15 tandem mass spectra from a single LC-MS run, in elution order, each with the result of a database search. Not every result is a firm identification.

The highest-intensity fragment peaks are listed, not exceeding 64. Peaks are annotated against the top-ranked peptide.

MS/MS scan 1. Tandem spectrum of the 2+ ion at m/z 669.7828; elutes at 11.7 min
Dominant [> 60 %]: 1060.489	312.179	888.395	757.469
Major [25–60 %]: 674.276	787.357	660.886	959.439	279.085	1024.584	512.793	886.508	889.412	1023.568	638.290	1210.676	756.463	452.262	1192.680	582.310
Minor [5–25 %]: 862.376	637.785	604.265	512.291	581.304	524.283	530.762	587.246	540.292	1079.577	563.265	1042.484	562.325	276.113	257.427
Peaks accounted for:
y9+ 1060.489
y2+ 312.179
y7+ 888.395
y5+ 674.276
y6+ 787.357
y8+ 959.439
b2+ 279.085
p-CH4SO++ isotope 638.290
p-CH4SO++ 637.785
y10++ 604.265
y4+ 587.246
y9-H2O+ 1042.484
Peptide call: MM[Oxidation]TATLSC[Carbamidomethyl]DHR
P(correct): 0.95
Modified residues: oxidation on M2 and carbamidomethylation on C8
Calculated monoisotopic mass: 1337.5526 Da
Organism: Myxococcus xanthus

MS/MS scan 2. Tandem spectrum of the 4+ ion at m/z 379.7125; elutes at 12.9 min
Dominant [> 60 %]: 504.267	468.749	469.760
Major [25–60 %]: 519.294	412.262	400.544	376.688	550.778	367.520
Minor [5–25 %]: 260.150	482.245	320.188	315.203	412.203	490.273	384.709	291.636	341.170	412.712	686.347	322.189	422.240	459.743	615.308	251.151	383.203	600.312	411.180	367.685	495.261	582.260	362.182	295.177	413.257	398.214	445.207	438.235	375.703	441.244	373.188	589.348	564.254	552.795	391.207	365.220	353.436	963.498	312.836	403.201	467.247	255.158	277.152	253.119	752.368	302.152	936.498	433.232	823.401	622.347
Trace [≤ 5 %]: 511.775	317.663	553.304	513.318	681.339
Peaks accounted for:
b9++ 504.267
b8++ 468.749
y9-NH3++ 482.245
y3+ 315.203
y8++ 412.712
b3+ 322.189
b8-H2O++ 459.743
b9-H2O++ 495.261
b10++ 552.795
y9-NH3+ 963.498
b8+++ 312.836
y5++ 255.158
b8+ 936.498
Peptide call: ALHTLREDAPPAPK
P(correct): 0.90
Modified residues: none
Calculated monoisotopic mass: 1514.8205 Da
Organism: Myxococcus xanthus

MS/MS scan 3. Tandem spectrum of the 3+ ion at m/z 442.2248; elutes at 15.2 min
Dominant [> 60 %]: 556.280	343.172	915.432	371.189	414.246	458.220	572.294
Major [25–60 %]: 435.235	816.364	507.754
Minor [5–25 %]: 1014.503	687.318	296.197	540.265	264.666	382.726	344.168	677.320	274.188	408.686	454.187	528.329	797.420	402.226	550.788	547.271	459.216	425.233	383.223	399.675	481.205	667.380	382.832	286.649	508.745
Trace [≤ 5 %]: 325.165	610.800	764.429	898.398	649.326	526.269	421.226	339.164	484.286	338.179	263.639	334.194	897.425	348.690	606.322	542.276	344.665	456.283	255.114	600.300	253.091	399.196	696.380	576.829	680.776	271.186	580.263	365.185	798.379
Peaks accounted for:
y9++ 556.280
y7+ 915.432
y9+++ 371.189
y7++ 458.220
y4+ 572.294
y3+ 435.235
y6+ 816.364
y8++ 507.754
y8+ 1014.503
y5+ 687.318
int(VPV) 296.197
int(PVVED) 540.265
y5++ 344.168
y6++ 408.686
y9-H2O++ 547.271
int(VEDH) 481.205
y4++ 286.649
y7-NH3+ 898.398
y2+ 338.179
y7-H2O+ 897.425
int(DH) 253.091
Peptide call: NVPVVEDHPYR
P(correct): 0.99
Modified residues: none
Calculated monoisotopic mass: 1323.6571 Da
Organism: Myxococcus xanthus

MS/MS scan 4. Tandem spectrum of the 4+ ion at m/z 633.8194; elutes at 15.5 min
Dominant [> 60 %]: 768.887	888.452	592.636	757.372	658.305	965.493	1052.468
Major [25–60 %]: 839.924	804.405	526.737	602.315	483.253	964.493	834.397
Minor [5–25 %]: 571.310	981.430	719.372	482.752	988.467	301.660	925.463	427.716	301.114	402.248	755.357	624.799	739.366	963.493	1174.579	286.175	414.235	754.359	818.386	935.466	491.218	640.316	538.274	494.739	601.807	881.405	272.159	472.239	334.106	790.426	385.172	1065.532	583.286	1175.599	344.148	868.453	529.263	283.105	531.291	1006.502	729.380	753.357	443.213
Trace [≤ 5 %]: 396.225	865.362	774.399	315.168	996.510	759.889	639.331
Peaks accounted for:
y15++ 768.887
y18++ 888.452
y18+++ 592.636
b7+ 757.372
b6+ 658.305
y17++ 839.924
y16++ 804.405
y6+ 602.315
y6++ 301.660
b9+ 925.463
b8++ 427.716
b7-H2O+ 739.366
b4+ 414.235
y8+ 818.386
b11-H2O++ 538.274
int(KVDE) 472.239
int(EPAS) 385.172
int(VDE) 344.148
b5+ 529.263
a7+ 729.380
int(VDEV) 443.213
b4-H2O+ 396.225
b3+ 315.168
Peptide call: DAKVDEVPAAPARPEPASEPSAEAK
P(correct): 0.90
Modified residues: none
Calculated monoisotopic mass: 2531.2504 Da
Organism: Myxococcus xanthus

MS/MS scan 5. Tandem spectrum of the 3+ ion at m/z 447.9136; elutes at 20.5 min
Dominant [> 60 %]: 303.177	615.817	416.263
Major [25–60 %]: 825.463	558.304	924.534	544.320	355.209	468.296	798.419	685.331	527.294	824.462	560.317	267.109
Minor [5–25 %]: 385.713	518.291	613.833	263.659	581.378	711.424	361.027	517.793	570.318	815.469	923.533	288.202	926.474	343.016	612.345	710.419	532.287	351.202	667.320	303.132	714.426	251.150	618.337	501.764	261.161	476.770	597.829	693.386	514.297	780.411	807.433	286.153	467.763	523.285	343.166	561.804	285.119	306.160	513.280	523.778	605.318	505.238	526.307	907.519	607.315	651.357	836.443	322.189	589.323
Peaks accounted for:
y3+ 303.177
y4+ 416.263
y5+ 544.320
b7+ 798.419
b6+ 685.331
y5-NH3+ 527.294
y8+ 815.469
b8+ 926.474
y10-H2O++ 532.287
b6-H2O+ 667.320
y7+ 714.426
b2+ 261.161
y9++ 476.770
y11++ 597.829
b7-H2O+ 780.411
y3-NH3+ 286.153
y9-H2O++ 467.763
b6++ 343.166
y11-NH3++ 589.323
Peptide call: FLEHTGIQIAGR
P(correct): 0.99
Modified residues: none
Calculated monoisotopic mass: 1340.7201 Da
Organism: Myxococcus xanthus
Looks chimeric with: LSSQVNEILHAK, 3+, precursor 446.92. Ions: y3+ 355.209, y4+ 468.296, y5+ 581.378, y6+ 710.419, y7+ 824.462, y8+ 923.533

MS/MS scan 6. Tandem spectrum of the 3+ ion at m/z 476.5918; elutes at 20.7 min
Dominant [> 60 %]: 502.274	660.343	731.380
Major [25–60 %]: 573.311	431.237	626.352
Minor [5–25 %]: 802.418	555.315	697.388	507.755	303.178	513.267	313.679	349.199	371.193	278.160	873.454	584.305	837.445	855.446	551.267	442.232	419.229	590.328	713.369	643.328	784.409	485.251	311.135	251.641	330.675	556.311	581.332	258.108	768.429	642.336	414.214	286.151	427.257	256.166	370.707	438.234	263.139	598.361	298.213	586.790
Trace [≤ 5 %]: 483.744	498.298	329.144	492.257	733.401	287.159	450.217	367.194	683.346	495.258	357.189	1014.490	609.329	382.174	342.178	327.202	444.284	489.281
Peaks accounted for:
y4+ 502.274
y6+ 660.343
y7+ 731.380
y5+ 573.311
y3+ 431.237
b6+ 626.352
y8+ 802.418
b5+ 555.315
b7+ 697.388
y2+ 303.178
int(LEQ) 371.193
y9+ 873.454
b9-H2O+ 837.445
int(ALEQ) 442.232
y7-H2O+ 713.369
y8-H2O+ 784.409
y4-NH3+ 485.251
int(EQA-H2O) 311.135
y4++ 251.641
y6++ 330.675
int(EQ) 258.108
b8+ 768.429
y6-H2O+ 642.336
y3-NH3+ 414.214
y2-NH3+ 286.151
b4+ 427.257
b3+ 298.213
int(EQA) 329.144
y10-H2O++ 492.257
y5++ 287.159
y7-H2O++ 357.189
b6-NH3+ 609.329
int(QAAA) 342.178
Peptide call: LALEQAAASAAQQR
P(correct): 0.99
Modified residues: none
Calculated monoisotopic mass: 1426.7528 Da
Organism: Myxococcus xanthus

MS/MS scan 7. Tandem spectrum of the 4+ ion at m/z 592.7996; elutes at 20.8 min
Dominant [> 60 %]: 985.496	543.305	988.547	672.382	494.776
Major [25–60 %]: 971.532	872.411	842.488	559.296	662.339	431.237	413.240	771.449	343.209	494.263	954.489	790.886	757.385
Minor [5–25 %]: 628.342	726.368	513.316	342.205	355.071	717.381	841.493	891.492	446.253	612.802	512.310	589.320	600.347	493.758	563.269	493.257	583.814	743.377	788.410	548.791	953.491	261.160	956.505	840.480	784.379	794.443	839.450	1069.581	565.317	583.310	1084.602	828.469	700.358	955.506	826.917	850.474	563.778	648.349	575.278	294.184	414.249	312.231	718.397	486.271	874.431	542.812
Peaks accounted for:
b11++ 662.339
b13++ 790.886
b12++ 726.368
y6+ 717.381
b10++ 612.802
y5+ 589.320
b9++ 563.269
y7+ 788.410
y6-NH3+ 700.358
Peptide call: EERVENPRDVVQEAQDVEVK
P(correct): 0.90
Modified residues: none
Calculated monoisotopic mass: 2367.1666 Da
Organism: Myxococcus xanthus

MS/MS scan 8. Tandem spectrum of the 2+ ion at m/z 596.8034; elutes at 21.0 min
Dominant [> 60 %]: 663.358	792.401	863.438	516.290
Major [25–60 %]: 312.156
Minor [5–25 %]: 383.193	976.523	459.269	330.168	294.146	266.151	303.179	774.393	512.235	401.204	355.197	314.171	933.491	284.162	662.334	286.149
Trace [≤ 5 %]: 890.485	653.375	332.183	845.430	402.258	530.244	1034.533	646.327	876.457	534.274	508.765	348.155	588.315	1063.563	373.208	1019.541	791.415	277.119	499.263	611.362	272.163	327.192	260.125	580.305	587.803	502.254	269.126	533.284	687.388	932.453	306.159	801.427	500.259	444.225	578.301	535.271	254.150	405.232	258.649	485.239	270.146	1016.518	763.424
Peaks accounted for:
y6+ 663.358
y7+ 792.401
y8+ 863.438
y5+ 516.290
b3-H2O+ 312.156
b4-H2O+ 383.193
y9+ 976.523
y4+ 459.269
b3+ 330.168
y2+ 303.179
y7-H2O+ 774.393
b5-H2O+ 512.235
b4+ 401.204
int(LAE) 314.171
y2-NH3+ 286.149
y6++ 332.183
y8-H2O+ 845.430
b5+ 530.244
y6-NH3+ 646.327
int(AEF) 348.155
y10+ 1063.563
a4+ 373.208
int(EF) 277.119
y5-NH3+ 499.263
int(SLA) 272.163
p-H2O++ 587.803
a5+ 502.254
int(SLA-H2O) 254.150
y5++ 258.649
Peptide call: ESLAEFGGVQR
P(correct): 0.99
Modified residues: none
Calculated monoisotopic mass: 1191.5884 Da
Organism: Myxococcus xanthus

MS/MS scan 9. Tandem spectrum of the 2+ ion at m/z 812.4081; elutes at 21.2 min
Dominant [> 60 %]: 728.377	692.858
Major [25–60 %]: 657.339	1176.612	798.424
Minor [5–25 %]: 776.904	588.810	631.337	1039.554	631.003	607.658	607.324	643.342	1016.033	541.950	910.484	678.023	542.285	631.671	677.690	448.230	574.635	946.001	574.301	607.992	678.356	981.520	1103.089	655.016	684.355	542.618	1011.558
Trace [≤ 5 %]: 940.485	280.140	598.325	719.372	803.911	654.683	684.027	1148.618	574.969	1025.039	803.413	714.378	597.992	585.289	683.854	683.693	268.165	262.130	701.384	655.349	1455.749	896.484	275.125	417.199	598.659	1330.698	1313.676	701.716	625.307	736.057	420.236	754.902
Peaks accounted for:
y6-NH3+ 684.355
p-NH3++ 803.911
y10-NH3+ 1148.618
p-H2O++ 803.413
y5-NH3+ 585.289
y6+ 701.384
y14++ 754.902
Peptide call: DGQTGLDVHVLQGER
P(correct): 0.60
Other contenders: VDYAAFRSAMTHVR [0.15]

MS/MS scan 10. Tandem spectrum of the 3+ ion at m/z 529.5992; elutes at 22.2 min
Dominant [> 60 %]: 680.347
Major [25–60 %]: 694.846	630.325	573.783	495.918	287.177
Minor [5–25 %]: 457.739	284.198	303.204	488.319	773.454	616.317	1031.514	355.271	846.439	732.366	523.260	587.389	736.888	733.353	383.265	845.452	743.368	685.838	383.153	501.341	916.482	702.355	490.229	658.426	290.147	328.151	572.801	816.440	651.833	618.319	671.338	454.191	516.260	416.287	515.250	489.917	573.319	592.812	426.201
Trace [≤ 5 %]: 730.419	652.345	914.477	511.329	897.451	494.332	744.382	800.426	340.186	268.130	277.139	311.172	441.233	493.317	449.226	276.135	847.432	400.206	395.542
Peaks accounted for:
y11++ 694.846
y10++ 630.325
y9++ 573.783
y12+++ 495.918
y4++ 287.177
y7++ 457.739
y8++ 523.260
y12++ 743.368
y11-H2O++ 685.838
b3+ 328.151
y7+ 914.477
y7-NH3+ 897.451
int(PEL) 340.186
b4+ 441.233
y7-NH3++ 449.226
y6-H2O++ 400.206
Peptide call: TPELTMPEDLRER
P(correct): 0.99
Modified residues: none
Calculated monoisotopic mass: 1585.7770 Da
Organism: Myxococcus xanthus
Looks chimeric with: LIGASLDAINKAEDR, 3+, precursor 529.29. Ions: b3+ 284.198, y2+ 290.147, y4+ 490.229, y5+ 618.319, y6+ 732.366, y7+ 845.452, y8+ 916.482, y9+ 1031.514

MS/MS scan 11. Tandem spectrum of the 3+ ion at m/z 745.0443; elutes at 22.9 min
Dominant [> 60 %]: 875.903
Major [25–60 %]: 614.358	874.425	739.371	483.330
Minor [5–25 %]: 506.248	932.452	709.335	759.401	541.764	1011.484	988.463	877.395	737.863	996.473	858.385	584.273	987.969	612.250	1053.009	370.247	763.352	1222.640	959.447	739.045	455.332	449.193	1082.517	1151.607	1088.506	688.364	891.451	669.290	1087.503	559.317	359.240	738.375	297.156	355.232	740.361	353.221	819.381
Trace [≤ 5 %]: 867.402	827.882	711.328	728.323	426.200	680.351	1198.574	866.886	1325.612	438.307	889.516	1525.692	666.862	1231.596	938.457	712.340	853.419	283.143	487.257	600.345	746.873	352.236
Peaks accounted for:
y16++ 875.903
y8+ 874.425
p-NH3+++ 739.371
b4+ 483.330
y9++ 506.248
y17++ 932.452
y7+ 759.401
y10++ 541.764
y9+ 1011.484
y18-NH3++ isotope 988.463
b13++ 737.863
y18++ 996.473
y18-NH3++ 987.969
y19++ 1053.009
b3+ 370.247
y14++ 763.352
b11+ 1222.640
p-H2O+++ 739.045
a4+ 455.332
y10+ 1082.517
b10+ 1151.607
y6+ 688.364
y5+ 559.317
y3+ 359.240
int(PQA) 297.156
int(LQL) 355.232
b3-NH3+ 353.221
y16-NH3++ 867.402
int(PQAE) 426.200
b12++ 680.351
y16-H2O++ 866.886
y12+ 1325.612
y14+ 1525.692
b3-H2O+ 352.236
Peptide call: KLQLPQAEQDAHDAEAELAR
P(correct): 0.99
Modified residues: none
Calculated monoisotopic mass: 2232.1135 Da
Organism: Myxococcus xanthus

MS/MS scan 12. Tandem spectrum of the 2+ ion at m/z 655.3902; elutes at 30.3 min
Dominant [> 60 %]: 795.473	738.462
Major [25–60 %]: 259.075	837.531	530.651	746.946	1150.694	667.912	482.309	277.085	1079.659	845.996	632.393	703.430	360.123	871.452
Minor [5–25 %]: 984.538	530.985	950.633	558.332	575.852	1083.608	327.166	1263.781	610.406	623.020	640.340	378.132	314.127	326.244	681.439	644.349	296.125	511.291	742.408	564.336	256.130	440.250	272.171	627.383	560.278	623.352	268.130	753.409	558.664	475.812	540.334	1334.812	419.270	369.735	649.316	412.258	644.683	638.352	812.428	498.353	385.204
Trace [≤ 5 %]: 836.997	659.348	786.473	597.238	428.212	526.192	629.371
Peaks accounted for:
y7+ 871.452
y8+ 984.538
y9+ 1083.608
b3+ 326.244
y6+ 742.408
y5+ 627.383
Peptide call: ILVIEDEPIIR
P(correct): 0.90
Modified residues: none
Calculated monoisotopic mass: 1308.7653 Da
Organism: Myxococcus xanthus
Looks chimeric with: EM[Oxidation]TPSAALAEIVGAKPLPR, 3+, precursor 656.36. Ions: y2+ 272.171, b2+ 277.085, b3+ 378.132, y4+ 482.309, y5+ 610.406, y6+ 681.439, y7+ 738.462, y8+ 837.531, y10+ 1079.659, y11+ 1150.694, y12+ 1263.781, y13+ 1334.812

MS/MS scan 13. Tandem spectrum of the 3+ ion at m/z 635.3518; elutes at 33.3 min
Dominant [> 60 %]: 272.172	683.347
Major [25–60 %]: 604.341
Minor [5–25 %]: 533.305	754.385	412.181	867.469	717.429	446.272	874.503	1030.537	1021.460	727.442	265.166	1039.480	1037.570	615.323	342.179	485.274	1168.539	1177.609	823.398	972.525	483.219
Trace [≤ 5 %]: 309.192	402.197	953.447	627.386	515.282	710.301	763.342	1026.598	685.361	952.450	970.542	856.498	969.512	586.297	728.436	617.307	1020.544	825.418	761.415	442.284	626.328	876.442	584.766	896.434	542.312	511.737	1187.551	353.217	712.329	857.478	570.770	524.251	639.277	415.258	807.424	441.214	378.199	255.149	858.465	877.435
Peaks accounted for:
y2+ 272.172
y6+ 683.347
y7+ 754.385
int(PQAD) 412.181
y8+ 867.469
b8+ 874.503
y9+ 1030.537
b7+ 727.442
b9+ 1037.570
y6++ 342.179
y10+ 1177.609
int(TSNV) 402.197
b8-H2O+ 856.498
y5+ 586.297
b9-NH3+ 1020.544
b8-NH3+ 857.478
int(LITS) 415.258
y4-NH3+ 441.214
y2-NH3+ 255.149
Peptide call: VLITSNVFYIAPQADPR
P(correct): 0.65
Other contenders: VLLTSNVFYIAPQADPR [0.25]
Looks chimeric with: ASEVHDALESFLASGTLR, 3+, precursor 634.99. Ions: y4+ 446.272, b5+ 524.251, y5+ 533.305, y6+ 604.341, b6+ 639.277, y7+ 717.429, b8+ 823.398

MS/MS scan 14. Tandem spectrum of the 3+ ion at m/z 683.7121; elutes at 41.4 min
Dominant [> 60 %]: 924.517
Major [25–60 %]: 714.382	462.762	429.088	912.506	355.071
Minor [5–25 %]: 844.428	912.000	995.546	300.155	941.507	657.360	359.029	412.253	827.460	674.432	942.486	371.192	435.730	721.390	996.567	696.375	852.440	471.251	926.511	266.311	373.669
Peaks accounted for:
y10+ 924.517
y8+ 714.382
y10++ 462.762
y11+ 995.546
b3+ 300.155
b10+ 941.507
y7+ 657.360
y9+ 827.460
y8-H2O+ 696.375
b9-H2O+ 852.440
y5-H2O+ 471.251
Peptide call: DLAETIAGVALAPLGPAGEVGK
P(correct): 0.90
Modified residues: none
Calculated monoisotopic mass: 2048.1154 Da
Organism: Myxococcus xanthus

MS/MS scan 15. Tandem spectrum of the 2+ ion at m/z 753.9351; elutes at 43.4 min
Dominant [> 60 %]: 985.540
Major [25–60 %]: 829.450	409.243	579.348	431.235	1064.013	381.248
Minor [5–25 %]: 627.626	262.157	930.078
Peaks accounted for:
y10+ 985.540
y8+ 829.450
b4+ 409.243
b6+ 579.348
y4+ 431.235
a4+ 381.248
Peptide call: [Gln->pyro-Glu]-QALLLGVDGLIAQGR
P(correct): 0.90
Modified residues: cyclisation to pyroglutamate on the N-terminus
Calculated monoisotopic mass: 1505.8566 Da
Organism: Myxococcus xanthus

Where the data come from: The analysed material came from Myxococcus xanthus DK 1622. The sample: strain: DK1622 background; material: cells. The digesting enzyme was trypsin. The instrument was Orbitrap Exploris 480, and the fragmentation method was HCD.